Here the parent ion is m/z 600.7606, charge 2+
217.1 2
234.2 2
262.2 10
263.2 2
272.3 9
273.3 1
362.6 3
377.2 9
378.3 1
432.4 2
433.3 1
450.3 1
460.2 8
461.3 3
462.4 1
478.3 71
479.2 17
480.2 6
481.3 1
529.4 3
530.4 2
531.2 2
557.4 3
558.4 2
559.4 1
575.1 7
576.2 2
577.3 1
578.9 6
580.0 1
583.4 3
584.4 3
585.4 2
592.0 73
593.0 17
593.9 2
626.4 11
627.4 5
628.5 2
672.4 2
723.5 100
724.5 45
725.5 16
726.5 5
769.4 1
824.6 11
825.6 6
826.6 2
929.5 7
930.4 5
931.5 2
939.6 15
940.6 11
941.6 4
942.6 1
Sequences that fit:
* SC[+71.0371]DTPPPC[+57.0215]PR | 75%
* another sequence or form | 25%
Fragment assignments:
b2: 262.2
y2: 272.3
b3: 377.2
b3 iso1: 378.3
y3: 432.4
b4-H2O: 460.2
b4-H2O iso1: 461.3
b4: 478.3
b4 iso1: 479.2
y4: 529.4
prec-H2O^2: 592.0
y5: 626.4
y5 iso1: 627.4
y6: 723.5
y6 iso1: 724.5
b7: 769.4
y7: 824.6
y7 iso1: 825.6
b8: 929.5
b8 iso1: 930.4
y8: 939.6
y8 iso1: 940.6

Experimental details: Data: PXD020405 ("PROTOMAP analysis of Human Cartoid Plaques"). Source species: Homo sapiens. The sample: material: carotid atherosclerotic plaque tissue; clinical group: carotid atherosclerosis; method: SDS-PAGE in-gel tryptic digest, label-free LC-MS/MS; fraction: gel band 9. Protein cleavage by trypsin. Fragmentation was done with CID. Low-resolution MS/MS; allow 0.5 m/z on fragment masses.